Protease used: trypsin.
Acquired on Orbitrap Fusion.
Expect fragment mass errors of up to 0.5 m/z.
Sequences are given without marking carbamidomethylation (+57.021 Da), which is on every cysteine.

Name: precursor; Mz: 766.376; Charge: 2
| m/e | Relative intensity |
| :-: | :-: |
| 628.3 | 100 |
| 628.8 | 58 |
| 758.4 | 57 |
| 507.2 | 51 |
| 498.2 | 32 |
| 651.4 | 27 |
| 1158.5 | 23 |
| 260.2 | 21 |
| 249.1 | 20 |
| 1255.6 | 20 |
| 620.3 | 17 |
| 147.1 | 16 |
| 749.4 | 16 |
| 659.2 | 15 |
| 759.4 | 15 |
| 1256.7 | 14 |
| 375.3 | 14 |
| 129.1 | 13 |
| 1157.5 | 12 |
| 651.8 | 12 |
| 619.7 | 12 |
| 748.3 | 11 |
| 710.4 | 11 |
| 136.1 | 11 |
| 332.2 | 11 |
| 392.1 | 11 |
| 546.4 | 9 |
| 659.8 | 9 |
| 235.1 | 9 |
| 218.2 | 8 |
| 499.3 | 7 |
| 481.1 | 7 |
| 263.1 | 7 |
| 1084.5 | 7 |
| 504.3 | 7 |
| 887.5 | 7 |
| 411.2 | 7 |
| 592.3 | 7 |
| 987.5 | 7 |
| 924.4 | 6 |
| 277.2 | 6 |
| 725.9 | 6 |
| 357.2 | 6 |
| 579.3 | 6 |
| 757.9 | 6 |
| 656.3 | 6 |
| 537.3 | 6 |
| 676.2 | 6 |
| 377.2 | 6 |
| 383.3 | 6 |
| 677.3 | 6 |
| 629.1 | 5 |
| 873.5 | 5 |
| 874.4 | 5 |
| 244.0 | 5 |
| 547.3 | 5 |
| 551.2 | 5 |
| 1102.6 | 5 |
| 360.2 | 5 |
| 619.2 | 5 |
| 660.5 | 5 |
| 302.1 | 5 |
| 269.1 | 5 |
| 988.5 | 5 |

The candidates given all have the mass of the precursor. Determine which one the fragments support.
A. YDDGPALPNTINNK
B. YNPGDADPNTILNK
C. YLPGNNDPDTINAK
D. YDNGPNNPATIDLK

Answer: C (YLPGNNDPDTINAK). The b and y ion matches total 4 for A, 8 for B, 13 for C and 7 for D.

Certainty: confident
Fragment matches: 129.1 is y1-H2O, 147.1 is y1, 218.2 is y2, 249.1 is a2, 277.2 is b2, 332.2 is y3, 357.2 is b3-NH3, 546.4 is y5, 551.2 is y10++, 628.3 is y12++, 659.2 is b6, 758.4 is y7, 759.4 is y7 iso1, 873.5 is y8, 987.5 is y9, 988.5 is y9 iso1, 1084.5 is y10-NH3, 1158.5 is y11, 1255.6 is y12, 1256.7 is y12 iso1